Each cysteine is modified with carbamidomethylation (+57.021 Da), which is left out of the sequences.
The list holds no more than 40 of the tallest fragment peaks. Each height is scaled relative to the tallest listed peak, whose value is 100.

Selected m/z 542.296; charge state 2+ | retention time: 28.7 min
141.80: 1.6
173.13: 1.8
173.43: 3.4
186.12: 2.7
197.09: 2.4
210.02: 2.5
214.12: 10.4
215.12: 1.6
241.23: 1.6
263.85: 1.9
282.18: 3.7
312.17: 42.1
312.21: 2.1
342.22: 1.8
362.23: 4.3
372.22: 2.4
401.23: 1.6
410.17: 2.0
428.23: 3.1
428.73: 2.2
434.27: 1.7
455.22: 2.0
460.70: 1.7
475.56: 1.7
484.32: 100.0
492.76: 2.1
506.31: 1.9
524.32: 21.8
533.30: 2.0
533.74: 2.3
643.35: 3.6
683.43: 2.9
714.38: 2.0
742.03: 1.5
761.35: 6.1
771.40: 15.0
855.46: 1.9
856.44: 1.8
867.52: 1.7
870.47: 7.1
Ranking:
* VNVGAGSHPNK[Label:2H(4)], 99%
Share of listed intensity explained: 19% | Bonds covered: 6 of 10 | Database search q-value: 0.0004 | Protein match: Filamin-A (FLNA, P21333) | Protein positions: 761-771 | Protein's organism: Homo sapiens | Neutral mass: 1082.577 Da
Peak annotations:
ion	m/z
a2	186.12
b2-NH3	197.09
b2	214.12
y3	362.23
y10²⁺	492.76
precursor-H2O²⁺	533.30
y6	643.35
y7	714.38
y8	771.40
y9	870.47

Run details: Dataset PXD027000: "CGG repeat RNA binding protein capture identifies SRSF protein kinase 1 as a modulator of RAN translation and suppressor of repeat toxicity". Species of origin: Homo sapiens. Experimental condition: strain: HEK293T; material: cells; extract: FLAG pull-down of PP7-tagged RNA. The sample was digested using trypsin. Measured on Orbitrap Fusion (HCD).